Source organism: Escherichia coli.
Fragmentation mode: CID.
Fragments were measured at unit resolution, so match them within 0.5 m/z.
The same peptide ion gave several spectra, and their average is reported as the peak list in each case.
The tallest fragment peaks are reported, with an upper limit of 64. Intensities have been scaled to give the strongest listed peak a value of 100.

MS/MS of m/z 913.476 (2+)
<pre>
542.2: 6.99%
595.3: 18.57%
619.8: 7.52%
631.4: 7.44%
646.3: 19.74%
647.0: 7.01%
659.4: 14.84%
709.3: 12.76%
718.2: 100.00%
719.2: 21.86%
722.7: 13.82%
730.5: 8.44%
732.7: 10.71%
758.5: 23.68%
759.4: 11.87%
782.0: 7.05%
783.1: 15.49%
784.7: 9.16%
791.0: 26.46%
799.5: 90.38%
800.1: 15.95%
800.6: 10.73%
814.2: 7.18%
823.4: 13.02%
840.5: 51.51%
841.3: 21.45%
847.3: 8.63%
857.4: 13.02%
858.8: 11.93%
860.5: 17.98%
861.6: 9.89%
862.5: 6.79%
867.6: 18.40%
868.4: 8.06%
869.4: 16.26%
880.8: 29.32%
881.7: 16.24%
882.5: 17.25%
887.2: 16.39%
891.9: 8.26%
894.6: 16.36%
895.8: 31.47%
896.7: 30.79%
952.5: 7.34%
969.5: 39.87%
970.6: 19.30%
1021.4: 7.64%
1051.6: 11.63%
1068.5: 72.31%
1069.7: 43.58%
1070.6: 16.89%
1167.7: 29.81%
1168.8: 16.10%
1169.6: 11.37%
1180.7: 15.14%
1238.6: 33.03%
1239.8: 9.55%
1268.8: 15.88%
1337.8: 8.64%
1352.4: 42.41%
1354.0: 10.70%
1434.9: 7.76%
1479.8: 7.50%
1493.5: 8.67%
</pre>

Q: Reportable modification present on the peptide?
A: Modifications to report: none.

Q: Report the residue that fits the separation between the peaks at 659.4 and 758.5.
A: The two peaks differ by 99.1; this matches valine (V), residue mass 99.1.

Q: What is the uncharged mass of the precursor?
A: The value is 1824.937 Da, the product of (m/z − 1.00728) and 2.

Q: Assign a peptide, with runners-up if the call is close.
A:
#1 VEYPVAVVEGHNNATVK, 99%

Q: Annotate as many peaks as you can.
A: y12++ = 619.8; a6+ = 631.4; y6+ = 646.3; b6+ = 659.4; y14++ = 718.2; a7+ = 730.5; b7+ = 758.5; b7+ M+1 = 759.4; b15-H2O++ = 782.0; y15++ = 799.5; y8-NH3+ = 823.4; y8+ = 840.5; b8+ = 857.4; y9-NH3+ = 952.5; y9+ = 969.5; y9+ M+1 = 970.6; y10-NH3+ = 1051.6; y10+ = 1068.5; y10+ M+1 = 1069.7; y11+ = 1167.7; y11+ M+1 = 1168.8; b11+ = 1180.7; y12+ = 1238.6; y13+ = 1337.8; y14+ = 1434.9; b14+ = 1479.8

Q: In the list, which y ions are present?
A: y6, y8, y9, y10, y11, y12, y13, y14 and y15.

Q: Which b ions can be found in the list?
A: b6, b7, b8, b11 and b14.

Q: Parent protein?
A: Molybdate-binding protein ModA (modA, P37329), residues 218 to 234.

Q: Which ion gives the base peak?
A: What appears at m/z 718.2 is y14++, namely the last 14 residues (PVAVVEGHNNATVK), charge 2+.